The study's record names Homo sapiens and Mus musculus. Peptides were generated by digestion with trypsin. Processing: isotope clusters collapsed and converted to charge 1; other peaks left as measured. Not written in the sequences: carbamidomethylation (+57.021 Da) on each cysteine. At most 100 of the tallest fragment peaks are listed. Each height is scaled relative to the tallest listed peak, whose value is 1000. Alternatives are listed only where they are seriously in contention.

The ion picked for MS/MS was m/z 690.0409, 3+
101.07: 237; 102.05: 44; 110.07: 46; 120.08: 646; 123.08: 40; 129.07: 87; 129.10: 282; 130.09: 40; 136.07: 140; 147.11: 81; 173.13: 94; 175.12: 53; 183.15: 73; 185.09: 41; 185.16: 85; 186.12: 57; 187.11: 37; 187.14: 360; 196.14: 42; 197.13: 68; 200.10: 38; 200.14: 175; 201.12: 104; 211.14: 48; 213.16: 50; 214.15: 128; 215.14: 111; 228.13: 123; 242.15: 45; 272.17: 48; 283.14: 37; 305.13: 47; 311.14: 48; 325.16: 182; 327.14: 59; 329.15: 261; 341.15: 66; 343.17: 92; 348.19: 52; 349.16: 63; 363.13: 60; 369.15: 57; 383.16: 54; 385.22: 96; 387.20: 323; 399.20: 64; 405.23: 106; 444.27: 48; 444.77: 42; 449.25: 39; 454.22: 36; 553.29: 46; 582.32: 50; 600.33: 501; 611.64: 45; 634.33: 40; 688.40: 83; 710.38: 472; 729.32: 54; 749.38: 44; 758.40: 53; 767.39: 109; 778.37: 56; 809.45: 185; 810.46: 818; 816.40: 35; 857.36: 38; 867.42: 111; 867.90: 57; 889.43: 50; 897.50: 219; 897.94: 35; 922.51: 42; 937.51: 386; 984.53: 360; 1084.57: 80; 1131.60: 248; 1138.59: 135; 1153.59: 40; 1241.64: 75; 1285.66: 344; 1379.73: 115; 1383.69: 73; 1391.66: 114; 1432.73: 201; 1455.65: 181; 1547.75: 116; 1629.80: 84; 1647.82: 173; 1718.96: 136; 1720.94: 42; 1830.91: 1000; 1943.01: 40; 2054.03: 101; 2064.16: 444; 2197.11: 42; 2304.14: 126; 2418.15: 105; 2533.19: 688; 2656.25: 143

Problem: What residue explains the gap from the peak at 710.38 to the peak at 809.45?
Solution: The peaks are 99.07 apart, matching valine (V) with residue mass 99.07.

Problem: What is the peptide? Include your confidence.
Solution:
- GAGKAPLN(+0.98)VQFSSPLPGEAVK (confidence 0.95)

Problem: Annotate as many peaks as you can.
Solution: {"y1 +K": 147.11, "y6": 600.33, "y8 +PL": 810.46, "y9 +S": 897.50, "y9(2+)": 449.25, "y10 +S": 984.53, "y11 +F": 1131.60, "b2 +GA": 129.07, "b5 +GKA": 385.22, "b8 +PLN(+0.98)": 710.38, "b9 +V": 809.45, "b9(2+)": 405.23, "b10 +Q": 937.51, "b11 +F": 1084.57, "y1-H2O": 129.10, "y1-NH3": 130.09, "y6-H2O": 582.32, "y12-H2O": 1241.64, "b12-H2O": 1153.59, "a2": 101.07, "internal-PGEAV": 454.22, "internal-PLN(+0.98)VQ": 553.29, "imm. E": 102.05, "imm. F": 120.08}